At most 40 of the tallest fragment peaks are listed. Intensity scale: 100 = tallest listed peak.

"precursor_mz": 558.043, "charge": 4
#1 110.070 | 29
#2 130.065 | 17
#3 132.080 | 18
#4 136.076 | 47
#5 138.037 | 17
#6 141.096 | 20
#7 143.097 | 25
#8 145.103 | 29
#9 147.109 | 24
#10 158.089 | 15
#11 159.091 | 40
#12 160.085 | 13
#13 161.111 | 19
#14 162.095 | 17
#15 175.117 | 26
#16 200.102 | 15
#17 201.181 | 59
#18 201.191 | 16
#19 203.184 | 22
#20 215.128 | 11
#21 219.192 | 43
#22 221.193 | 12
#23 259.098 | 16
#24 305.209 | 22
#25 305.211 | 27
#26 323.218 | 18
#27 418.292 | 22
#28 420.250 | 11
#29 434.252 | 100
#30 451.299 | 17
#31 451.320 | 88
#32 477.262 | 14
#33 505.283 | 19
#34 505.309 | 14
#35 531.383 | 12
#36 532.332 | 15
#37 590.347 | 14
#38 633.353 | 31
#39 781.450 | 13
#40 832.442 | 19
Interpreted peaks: 434.252 is b1; 451.320 is y1; 159.091 is immonium W; 633.353 is b3; 305.211 is cleaved tag; 832.442 is b5; 505.283 is b2; 781.450 is y4
Top hit: (itraq8)-EAQAQMNEELSGWK(itraq8) [90%]
Chemical formula: C82[13C]14H153N25[15N]2O31S | Backbone bonds with an ion: 6 of 13 | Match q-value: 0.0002 | Precursor neutral mass: 2228.143 Da

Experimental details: Taxon: Arachis hypogaea. Recorded for this sample: run type: fraction series; material: shell; extract: high-pH reversed-phase peptide fraction; itraq channels: mixed treatment conditions. Cleaved with trypsin. The instrument in this experiment was TripleTOF 5600.